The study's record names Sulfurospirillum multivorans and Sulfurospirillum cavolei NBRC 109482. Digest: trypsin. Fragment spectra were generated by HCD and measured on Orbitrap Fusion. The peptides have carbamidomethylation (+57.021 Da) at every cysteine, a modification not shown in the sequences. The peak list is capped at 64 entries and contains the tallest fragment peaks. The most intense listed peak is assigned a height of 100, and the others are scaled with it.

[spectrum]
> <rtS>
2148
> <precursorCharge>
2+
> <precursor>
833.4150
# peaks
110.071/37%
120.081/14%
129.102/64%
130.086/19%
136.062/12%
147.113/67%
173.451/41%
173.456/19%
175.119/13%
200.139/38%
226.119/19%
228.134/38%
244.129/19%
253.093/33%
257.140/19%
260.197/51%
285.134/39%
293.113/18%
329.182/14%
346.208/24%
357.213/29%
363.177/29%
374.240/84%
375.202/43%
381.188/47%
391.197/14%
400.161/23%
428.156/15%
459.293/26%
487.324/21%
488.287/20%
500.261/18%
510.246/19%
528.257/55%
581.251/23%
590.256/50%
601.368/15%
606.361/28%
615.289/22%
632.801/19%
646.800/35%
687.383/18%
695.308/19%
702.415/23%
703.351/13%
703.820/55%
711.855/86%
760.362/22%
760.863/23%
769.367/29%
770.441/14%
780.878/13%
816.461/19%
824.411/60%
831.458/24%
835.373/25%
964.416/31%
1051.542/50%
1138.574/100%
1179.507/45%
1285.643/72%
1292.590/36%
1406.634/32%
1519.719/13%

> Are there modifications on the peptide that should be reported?
No.

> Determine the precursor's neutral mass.
Neutral mass = 2 × (m/z − 1.00728) = 1664.815 Da.

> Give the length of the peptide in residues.
Residue count: 14.

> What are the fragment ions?
110.07: imm(H) | 120.08: imm(F) | 129.10: y1-H2O | 130.09: y1-NH3 | 147.11: y1 | 200.14: NI-CO internal | 226.12: b2-H2O | 228.13: NI internal | 244.13: b2 | 253.09: DH internal | 257.14: HF-CO internal | 260.20: y2 | 285.13: HF internal | 293.11: YE internal | 329.18: TNI internal | 357.21: y3-NH3 | 363.18: b3-H2O | 374.24: y3 | 381.19: b3 | 400.16: DHF internal | 487.32: y4 | 500.26: a4 | 510.25: b4-H2O | 528.26: b4 | 581.25: b10-H2O 2+ | 590.26: b10 2+ | 601.37: y5 | 615.29: b5 | 646.80: b11 2+ | 695.31: b12-NH3 2+ | 702.42: y6 | 703.82: b12 2+ | 711.86: y12 2+ | 760.36: b13 2+ | 760.86: b13 2+ iso1 | 769.37: y13 2+ | 824.41: p-H2O 2+ | 831.46: y7 | 835.37: b7 | 964.42: b8 | 1051.54: y9 | 1138.57: y10 | 1179.51: b10 | 1285.64: y11 | 1292.59: b11 | 1406.63: b12 | 1519.72: b13

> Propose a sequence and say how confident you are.
KDHFSGYETNINIK
Probability: 0.99